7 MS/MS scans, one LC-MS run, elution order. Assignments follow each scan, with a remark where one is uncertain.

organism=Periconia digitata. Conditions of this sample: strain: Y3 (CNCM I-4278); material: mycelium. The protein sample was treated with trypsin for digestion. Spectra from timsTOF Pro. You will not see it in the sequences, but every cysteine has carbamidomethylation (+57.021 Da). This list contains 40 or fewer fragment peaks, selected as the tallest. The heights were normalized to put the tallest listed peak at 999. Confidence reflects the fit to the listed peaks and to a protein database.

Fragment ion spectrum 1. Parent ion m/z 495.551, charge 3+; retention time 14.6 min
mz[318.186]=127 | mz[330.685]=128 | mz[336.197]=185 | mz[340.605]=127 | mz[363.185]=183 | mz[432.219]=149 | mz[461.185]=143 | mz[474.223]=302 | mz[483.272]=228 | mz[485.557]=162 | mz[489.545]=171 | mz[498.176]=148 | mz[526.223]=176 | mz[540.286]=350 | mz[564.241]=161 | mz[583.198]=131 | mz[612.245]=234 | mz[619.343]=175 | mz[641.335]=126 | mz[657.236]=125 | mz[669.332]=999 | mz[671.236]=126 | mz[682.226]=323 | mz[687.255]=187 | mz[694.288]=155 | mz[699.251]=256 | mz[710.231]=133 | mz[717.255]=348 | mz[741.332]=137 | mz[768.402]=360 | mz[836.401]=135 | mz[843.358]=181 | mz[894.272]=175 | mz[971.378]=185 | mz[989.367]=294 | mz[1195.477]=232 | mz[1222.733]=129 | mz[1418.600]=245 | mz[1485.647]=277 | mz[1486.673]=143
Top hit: HVVFGEVSDQESK plus an aluminium ion in place of three protons (+23.958 Da), site not determined
Assignment confidence: high
Identified fragments:
y3: 363.185
y6: 717.255
b3: 336.197
b4: 483.272
b5: 540.286
b6: 669.332
b7: 768.402
y4-NH3: 474.223
y6-H2O: 699.251
b3-H2O: 318.186
a6: 641.335
prec-H2O^3+: 489.545

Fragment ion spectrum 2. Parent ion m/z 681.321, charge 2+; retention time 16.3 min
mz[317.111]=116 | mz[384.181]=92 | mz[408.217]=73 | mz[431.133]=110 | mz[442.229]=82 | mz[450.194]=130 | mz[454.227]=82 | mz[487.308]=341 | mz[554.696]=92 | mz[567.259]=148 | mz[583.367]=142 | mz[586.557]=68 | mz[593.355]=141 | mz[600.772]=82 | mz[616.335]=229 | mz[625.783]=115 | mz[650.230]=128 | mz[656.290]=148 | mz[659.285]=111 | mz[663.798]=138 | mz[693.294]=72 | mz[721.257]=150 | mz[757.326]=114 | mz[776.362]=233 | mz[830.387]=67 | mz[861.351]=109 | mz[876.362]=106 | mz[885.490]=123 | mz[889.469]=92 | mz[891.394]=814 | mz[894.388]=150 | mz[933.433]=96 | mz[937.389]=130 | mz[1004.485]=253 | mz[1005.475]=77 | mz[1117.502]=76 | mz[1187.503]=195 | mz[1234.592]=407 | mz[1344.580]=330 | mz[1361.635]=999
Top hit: GATQLDCEQALR
Assignment confidence: high
Molecular formula: C54H92N18O21S | Monoisotopic mass: 1360.6405 Da | Intensity explained: 42% | Bond coverage: 5 of 11 | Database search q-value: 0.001
Identified fragments:
y4: 487.308
y5: 616.335
y6: 776.362
y7: 891.394
y8: 1004.485
b5-NH3: 454.227
prec: 1361.635
internal EQAL: 442.229

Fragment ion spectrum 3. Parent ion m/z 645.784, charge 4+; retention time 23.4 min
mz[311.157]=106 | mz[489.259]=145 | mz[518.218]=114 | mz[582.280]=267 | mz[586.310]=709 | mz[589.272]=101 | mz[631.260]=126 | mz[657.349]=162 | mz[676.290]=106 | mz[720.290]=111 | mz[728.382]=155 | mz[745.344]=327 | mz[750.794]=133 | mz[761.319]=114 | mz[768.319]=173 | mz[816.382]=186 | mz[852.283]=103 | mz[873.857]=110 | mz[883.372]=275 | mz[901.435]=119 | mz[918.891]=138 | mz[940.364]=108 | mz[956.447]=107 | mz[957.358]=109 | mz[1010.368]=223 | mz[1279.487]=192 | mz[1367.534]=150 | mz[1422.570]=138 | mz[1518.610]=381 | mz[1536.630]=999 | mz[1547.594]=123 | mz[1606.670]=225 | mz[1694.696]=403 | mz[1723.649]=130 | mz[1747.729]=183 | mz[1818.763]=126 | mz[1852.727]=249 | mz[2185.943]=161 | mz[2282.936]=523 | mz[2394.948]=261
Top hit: IANPDAYAASAPAAAAGGSGDAAPAAAEK, carrying an iron(III) ion in place of three protons (+52.911 Da) at an undetermined site
Assignment confidence: low
Identified fragments:
y5: 489.259
y6: 586.310
y7: 657.349
y8: 728.382
y16: 1367.534
y18^2+: 768.319
y19: 1606.670
b6: 582.280
b7: 745.344
b8: 816.382
b21: 1852.727
y15-NH3: 1279.487
y18-NH3: 1518.610
y21-NH3: 1747.729
y21-H2O^2+: 873.857
y22-NH3: 1818.763
b10-H2O: 956.447
internal PDAYA: 518.218

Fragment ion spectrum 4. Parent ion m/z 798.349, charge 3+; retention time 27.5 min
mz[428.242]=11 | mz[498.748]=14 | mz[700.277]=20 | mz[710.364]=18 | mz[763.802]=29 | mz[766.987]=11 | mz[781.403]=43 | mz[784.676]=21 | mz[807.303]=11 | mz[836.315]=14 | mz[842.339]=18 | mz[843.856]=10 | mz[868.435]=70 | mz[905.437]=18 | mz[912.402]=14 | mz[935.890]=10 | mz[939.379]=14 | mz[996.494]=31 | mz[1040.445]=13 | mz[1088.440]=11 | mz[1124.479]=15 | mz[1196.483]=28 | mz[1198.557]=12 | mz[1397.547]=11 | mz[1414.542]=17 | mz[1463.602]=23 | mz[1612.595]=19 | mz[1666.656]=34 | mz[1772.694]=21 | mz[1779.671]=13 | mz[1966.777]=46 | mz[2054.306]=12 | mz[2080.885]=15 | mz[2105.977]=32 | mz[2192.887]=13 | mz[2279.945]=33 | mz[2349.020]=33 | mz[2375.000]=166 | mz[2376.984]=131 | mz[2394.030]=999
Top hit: ISNISVTPTDNDSQSASVTFEK plus an iron(III) ion in place of three protons (+52.911 Da), site not determined
Assignment confidence: low
Identified fragments:
y6: 710.364
y7: 781.403
y8: 868.435
y9: 996.494
y9^2+: 498.748
y11: 1198.557
y16: 1779.671
y20: 2192.887
y21: 2279.945
b4: 428.242
b13: 1397.547
b15: 1612.595
y20-NH3^2+: 1088.440
b16-NH3: 1666.656

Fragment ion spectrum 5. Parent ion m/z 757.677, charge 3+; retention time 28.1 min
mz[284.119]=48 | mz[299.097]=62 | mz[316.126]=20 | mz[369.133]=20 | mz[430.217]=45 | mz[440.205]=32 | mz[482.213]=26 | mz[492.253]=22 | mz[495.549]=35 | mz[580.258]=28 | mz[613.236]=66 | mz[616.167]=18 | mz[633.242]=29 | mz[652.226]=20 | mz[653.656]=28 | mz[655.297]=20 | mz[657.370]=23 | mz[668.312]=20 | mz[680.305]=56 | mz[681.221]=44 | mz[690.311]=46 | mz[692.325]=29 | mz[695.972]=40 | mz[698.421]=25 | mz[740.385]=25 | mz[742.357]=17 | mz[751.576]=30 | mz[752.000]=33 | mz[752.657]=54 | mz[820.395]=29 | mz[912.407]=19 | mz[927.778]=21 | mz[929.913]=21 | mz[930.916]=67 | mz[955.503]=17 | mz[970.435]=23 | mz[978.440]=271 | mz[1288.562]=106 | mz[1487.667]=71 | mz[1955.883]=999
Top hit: WEPLEEQAPEGQWSYHER
Assignment confidence: high
Molecular formula: C102H139N27O33 | Monoisotopic mass: 2270.0029 Da | Intensity explained: 62% | Bond coverage: 6 of 17 | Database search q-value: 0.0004
Identified fragments:
y10: 1288.562
y11^2+: 680.305
y12: 1487.667
y15^2+: 929.913
y16: 1955.883
y16^2+: 978.440
b2: 316.126
b5: 655.297
b7: 912.407
prec-NH3^3+: 752.000

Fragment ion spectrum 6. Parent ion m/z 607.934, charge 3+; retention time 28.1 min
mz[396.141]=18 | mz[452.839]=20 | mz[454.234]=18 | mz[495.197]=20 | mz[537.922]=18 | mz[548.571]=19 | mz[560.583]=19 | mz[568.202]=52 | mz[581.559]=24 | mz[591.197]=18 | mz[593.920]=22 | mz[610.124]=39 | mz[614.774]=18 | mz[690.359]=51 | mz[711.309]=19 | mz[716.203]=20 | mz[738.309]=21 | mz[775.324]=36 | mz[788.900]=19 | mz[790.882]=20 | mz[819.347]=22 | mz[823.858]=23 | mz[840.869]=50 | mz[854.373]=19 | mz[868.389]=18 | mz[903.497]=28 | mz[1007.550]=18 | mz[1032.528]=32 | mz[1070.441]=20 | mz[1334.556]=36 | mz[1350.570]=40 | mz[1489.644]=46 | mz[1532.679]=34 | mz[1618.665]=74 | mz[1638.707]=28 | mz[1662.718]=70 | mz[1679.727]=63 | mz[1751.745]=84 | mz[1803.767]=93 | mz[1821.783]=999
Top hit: AAESIQHELTLENWK + an iron(III) ion in place of three protons (+52.911 Da) (site open)
Assignment confidence: low
Identified fragments:
y7: 903.497
y10: 1350.570
y13: 1679.727
y13^3+: 560.583
y12-H2O: 1532.679
y13-NH3: 1662.718
b5-H2O: 454.234
b11-H2O^2+: 614.774

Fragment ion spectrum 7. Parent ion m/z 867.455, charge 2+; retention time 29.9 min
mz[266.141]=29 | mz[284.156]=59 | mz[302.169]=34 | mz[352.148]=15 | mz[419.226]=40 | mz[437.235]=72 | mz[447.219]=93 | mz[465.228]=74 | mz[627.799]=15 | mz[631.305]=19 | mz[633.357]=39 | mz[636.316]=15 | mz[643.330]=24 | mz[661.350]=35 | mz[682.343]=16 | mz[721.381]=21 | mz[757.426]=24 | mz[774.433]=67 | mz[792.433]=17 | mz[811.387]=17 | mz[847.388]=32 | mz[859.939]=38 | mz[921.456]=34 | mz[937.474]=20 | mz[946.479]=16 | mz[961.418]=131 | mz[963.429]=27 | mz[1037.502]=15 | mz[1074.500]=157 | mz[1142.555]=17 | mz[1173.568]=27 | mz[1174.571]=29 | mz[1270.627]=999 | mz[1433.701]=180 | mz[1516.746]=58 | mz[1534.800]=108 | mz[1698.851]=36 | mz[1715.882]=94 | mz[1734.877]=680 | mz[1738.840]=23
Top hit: AQTGLQTIEAGSFVSPK
Assignment confidence: moderate
Identified fragments:
y7: 721.381
y8: 792.433
y9: 921.456
y15: 1534.800
b7-H2O: 682.343